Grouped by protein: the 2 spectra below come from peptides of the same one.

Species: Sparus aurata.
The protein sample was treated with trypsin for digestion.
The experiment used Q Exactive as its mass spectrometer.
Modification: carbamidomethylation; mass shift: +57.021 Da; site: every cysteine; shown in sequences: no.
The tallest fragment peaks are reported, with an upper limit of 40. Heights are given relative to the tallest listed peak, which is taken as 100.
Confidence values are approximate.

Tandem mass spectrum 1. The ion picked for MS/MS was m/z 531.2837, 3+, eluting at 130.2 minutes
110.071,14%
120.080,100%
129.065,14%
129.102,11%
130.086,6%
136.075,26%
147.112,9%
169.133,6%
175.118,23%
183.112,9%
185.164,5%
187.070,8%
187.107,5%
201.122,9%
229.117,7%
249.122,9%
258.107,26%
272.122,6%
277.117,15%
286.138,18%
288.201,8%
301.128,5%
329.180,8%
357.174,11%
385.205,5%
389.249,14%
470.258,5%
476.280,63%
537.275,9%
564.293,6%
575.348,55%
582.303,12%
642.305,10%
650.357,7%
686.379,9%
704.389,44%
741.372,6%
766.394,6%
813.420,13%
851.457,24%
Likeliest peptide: AGEVLGDVFEVSTIR
Confidence in the match: secure
Ion assignments: 120.080 F immonium, 129.065 b2, 175.118 y1, 187.070 internal GE, 187.107 internal VS, 201.122 internal EV-CO, 229.117 internal EV, 249.122 internal FE-CO, 258.107 b3, 272.122 internal GDV, 277.117 internal FE, 286.138 internal GEV, 288.201 y2, 329.180 a4, 357.174 b4, 385.205 internal VLGD, 389.249 y3, 470.258 b5, 476.280 y4, 575.348 y5, 642.305 b7, 686.379 y6-H2O, 704.389 y6, 741.372 b8, 851.457 y7

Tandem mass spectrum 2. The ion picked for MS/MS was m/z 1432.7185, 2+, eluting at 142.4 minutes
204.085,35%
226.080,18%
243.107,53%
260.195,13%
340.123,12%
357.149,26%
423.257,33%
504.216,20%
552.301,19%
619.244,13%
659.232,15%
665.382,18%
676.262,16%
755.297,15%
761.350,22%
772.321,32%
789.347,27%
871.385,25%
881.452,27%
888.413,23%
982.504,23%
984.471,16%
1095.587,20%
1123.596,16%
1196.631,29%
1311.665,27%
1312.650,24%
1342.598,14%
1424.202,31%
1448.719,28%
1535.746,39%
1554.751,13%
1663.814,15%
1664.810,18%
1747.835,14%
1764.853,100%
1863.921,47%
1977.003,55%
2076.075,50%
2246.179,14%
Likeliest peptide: NQNFDGIVLVTQSHDTLTSELEYLK
Confidence in the match: secure
Ion assignments: 226.080 b2-NH3, 243.107 b2, 260.195 y2, 340.123 b3-NH3, 357.149 b3, 423.257 y3, 504.216 b4, 552.301 y4, 619.244 b5, 659.232 b6-NH3, 665.382 y5, 676.262 b6, 761.350 a7, 772.321 b7-NH3, 789.347 b7, 871.385 b8-NH3, 881.452 y7, 888.413 b8, 982.504 y8, 984.471 b9-NH3, 1095.587 y9, 1123.596 y20²⁺, 1196.631 y10, 1311.665 y11, 1312.650 b12-NH3, 1424.202 parent-NH3²⁺, 1448.719 y12, 1535.746 y13, 1663.814 y14, 1664.810 y14 isotope, 1747.835 y15-NH3, 1764.853 y15, 1863.921 y16, 1977.003 y17, 2076.075 y18, 2246.179 y20

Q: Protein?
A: Zgc:152830 (zgc:152830, A0A671U9K6).

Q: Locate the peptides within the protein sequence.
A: NQNFDGIVLVTQSHDTLTSELEYLK (16-40), AGEVLGDVFEVSTIR (412-426).

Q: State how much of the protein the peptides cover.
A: The protein has 517 residues and they cover 40 of them (8%).